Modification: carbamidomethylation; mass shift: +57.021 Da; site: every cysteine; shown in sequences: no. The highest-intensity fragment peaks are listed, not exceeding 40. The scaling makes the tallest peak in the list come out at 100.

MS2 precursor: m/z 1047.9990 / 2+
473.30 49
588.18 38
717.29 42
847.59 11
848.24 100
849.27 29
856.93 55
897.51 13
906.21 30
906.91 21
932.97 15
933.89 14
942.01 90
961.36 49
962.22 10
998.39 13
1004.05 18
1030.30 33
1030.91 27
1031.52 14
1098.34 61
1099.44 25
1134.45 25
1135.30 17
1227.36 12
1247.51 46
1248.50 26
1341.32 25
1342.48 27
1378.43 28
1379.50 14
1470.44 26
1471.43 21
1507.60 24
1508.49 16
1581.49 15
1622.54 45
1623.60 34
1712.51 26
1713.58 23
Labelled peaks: 473.30 y(3) +YER(+6.02) | 588.18 y(4) +D | 717.29 y(5) +E | 848.24 y(6) +M | 961.36 y(7) +L | 1098.34 y(8) +H | 1227.36 y(9) +E | 1341.32 y(10) +N | 1470.44 y(11) +E | 1712.51 y(13) +NQ | 856.93 y(13)(2+) | 906.21 y(14)(2+) +V | 942.01 y(15)(2+) +A | 998.39 y(16)(2+) +L | 1134.45 b(10) | 1247.51 b(11) +L | 1378.43 b(12) +M | 1507.60 b(13) +E | 1622.54 b(14) +D | 1581.49 y(12)-17 | 897.51 y(14)-18(2+) | 932.97 y(15)-18(2+) | 849.27 y(6) M+1 | 962.22 y(7) M+1 | 1099.44 y(8) M+1 | 1135.30 b(10) M+1 | 1248.50 b(11) M+1 | 1379.50 b(12) M+1 | 1471.43 y(11) M+1 | 1508.49 b(13) M+1 | 1623.60 b(14) M+1 | 1713.58 y(13) M+1
Best match: VLAVNQENEHLMEDYER(+6.02)
Assignment confidence: 0.99
Chemical formula: C82[13C]6H137N25O32S
Calculated mass: 2093.9783 Da
Precursor error: +2.4 ppm
Intensity explained: 86%
Bond coverage: 13 of 16
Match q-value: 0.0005
Taxon: Mus musculus
Precursor neutral mass: 2093.983 Da
Order not shown by the fragments: N5-Q6, Y15-R17

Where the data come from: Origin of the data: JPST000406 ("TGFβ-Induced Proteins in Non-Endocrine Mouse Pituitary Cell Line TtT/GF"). Sample: Mus musculus. Enzyme: trypsin. Mass spectrometer used: LTQ Orbitrap. Fragment tolerance: 0.5 m/z.